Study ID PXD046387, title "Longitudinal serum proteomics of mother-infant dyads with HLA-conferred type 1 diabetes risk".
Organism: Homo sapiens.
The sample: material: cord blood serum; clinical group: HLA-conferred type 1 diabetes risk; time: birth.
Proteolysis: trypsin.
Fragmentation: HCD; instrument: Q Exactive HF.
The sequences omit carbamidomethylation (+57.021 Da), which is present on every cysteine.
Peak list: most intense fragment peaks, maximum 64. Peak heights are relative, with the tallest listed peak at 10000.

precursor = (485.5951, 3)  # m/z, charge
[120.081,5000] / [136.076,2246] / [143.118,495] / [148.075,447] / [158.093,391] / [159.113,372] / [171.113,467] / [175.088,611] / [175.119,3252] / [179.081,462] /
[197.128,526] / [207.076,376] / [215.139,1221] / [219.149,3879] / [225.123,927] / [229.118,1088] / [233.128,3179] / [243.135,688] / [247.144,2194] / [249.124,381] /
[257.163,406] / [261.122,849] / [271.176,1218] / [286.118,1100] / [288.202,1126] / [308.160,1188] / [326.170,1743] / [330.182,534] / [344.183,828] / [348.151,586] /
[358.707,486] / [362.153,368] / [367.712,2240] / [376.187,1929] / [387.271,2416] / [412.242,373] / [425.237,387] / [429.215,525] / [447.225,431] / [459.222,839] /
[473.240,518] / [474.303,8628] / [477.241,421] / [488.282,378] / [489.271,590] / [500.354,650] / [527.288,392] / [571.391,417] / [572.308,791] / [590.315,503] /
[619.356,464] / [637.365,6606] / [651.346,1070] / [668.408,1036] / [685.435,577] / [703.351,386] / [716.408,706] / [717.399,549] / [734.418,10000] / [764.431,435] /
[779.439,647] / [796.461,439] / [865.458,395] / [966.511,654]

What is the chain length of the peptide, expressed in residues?
12 residues.

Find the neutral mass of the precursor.
1453.763 Da, obtained as 3 × (m/z − 1.00728).

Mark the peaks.
175.119 -> y1, 288.202 -> y2, 387.271 -> y3, 474.303 -> y4, 637.365 -> y5, 734.418 -> y6, 367.712 -> y6^2+, 865.458 -> y7, 966.511 -> y8, 247.144 -> b2, 376.187 -> b3, 489.271 -> b4, 590.315 -> b5, 158.093 -> y1-17, 271.176 -> y2-17, 619.356 -> y5-18, 716.408 -> y6-18, 717.399 -> y6-17, 358.707 -> y6-18^2+, 572.308 -> b5-18, 703.351 -> b6-18, 219.149 -> a2, 197.128 -> internal-LT-18, 215.139 -> internal-LT, 225.123 -> internal-EL-18, 229.118 -> internal-VE, 233.128 -> internal-PY-28, 243.135 -> internal-EL, 261.122 -> internal-PY, 326.170 -> internal-ELT-18, 344.183 -> internal-ELT, 447.225 -> internal-PYSV, 120.081 -> imm(F), 136.076 -> imm(Y)

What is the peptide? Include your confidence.
FVELTMPYSVIR - 99%